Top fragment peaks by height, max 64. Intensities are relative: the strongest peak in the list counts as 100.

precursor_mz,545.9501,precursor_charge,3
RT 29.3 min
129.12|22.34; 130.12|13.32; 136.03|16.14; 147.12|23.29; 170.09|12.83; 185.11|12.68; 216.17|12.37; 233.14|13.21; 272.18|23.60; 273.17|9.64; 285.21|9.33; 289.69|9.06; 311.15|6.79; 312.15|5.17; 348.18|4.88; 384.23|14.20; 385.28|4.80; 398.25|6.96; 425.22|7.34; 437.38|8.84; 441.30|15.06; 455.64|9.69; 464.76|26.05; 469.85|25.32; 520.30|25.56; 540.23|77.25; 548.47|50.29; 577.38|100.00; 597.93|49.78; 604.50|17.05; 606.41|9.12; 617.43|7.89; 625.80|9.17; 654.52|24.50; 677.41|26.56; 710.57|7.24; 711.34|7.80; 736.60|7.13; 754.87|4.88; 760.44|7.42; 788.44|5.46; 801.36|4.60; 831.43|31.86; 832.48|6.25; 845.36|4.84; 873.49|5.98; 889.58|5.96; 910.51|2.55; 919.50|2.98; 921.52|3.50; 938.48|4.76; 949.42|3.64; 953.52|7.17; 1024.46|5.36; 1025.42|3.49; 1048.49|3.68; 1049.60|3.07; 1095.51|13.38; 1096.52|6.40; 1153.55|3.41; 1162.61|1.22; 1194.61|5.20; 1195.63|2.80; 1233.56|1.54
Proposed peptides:
- QSIIVAASSRSEMEK - 0.99
Modifications: none | Monoisotopic mass: 1634.8298 Da | Explained intensity: 37% | Bonds covered: 8 of 14 | Precursor neutral mass: 1634.828 Da | Order not shown by the fragments: Q1-S2, S9-E14
Peaks accounted for: 129.12 y1-H2O, 147.12 y1, 216.17 b2, 289.69 y7^3, 311.15 b3-H2O, 540.23 parent-H2O^3, 548.47 y10^2, 597.93 y11^2, 606.41 b12-H2O^2 or y5-NH3, 654.52 y12^2, 953.52 y8, 1024.46 y9, 1025.42 y9 M+1, 1095.51 y10, 1096.52 y10 M+1, 1194.61 y11, 1195.63 y11 M+1

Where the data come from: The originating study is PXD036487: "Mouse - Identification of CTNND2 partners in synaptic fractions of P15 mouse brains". organism=Mus musculus. The sample: strain: Swiss; material: brain synaptic membrane fraction; time: postnatal day 15. Proteolysis was carried out with trypsin. For these measurements the instrument was Orbitrap Fusion and fragmentation was done by HCD. Expect fragment mass errors of up to 0.5 m/z.